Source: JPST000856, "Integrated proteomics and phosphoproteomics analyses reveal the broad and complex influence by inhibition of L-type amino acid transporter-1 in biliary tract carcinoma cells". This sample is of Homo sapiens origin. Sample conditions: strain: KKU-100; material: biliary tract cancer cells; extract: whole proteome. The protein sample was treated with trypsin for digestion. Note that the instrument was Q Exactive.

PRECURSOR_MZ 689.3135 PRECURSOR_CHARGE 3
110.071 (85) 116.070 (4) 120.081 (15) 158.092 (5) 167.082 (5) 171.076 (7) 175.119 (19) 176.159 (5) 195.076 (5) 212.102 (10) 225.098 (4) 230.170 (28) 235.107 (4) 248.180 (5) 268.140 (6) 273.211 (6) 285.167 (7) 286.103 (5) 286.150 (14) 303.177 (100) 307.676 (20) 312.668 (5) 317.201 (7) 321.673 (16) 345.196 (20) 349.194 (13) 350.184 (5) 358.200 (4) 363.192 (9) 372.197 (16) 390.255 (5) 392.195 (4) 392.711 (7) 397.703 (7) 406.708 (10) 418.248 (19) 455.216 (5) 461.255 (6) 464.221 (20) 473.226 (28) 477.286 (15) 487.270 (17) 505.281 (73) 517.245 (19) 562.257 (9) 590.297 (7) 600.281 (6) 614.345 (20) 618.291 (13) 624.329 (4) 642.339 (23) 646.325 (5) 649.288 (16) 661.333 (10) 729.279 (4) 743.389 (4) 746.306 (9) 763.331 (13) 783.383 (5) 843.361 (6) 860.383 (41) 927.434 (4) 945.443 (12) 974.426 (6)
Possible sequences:
#1 [+229.1629]-STSHTSDFNPNSGSDQR | 0.90
Formula: C80[13C]4H129N26[15N]O34; Calculated monoisotopic mass: 2064.9300 Da; Mass error: -5.5 ppm; Share of listed intensity explained: 77%; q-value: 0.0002; Residues the ladder does not order: S6-D7, G13-D15
Interpreted peaks:
y1 +R 175.119
y2 +Q 303.177
y5 +GSD 562.257
y6 +S 649.288
y7 +N 763.331
y8 +P 860.383
y9 +N 974.426
b1 +[+229.1629]-S 317.201
b2 +T 418.248
b3 +S 505.281
b4 +H 642.339
b4^2 321.673
b5 +T 743.389
b5^2 372.197
b7 +SD 945.443
b7^2 473.226
y1-NH3 158.092
y2-H2O 285.167
y2-NH3 286.150
y7-NH3 746.306
y8-NH3 843.361
b3-H2O 487.270
b4-H2O 624.329
b4-H2O^2 312.668
b5-H2O^2 363.192
b6-H2O^2 406.708
b7-H2O 927.434
b7-H2O^2 464.221
a2 390.255
a3 477.286
a4 614.345
int. NP 212.102
int. SH 225.098
immonium H 110.071
immonium F 120.081
tag ion 230.170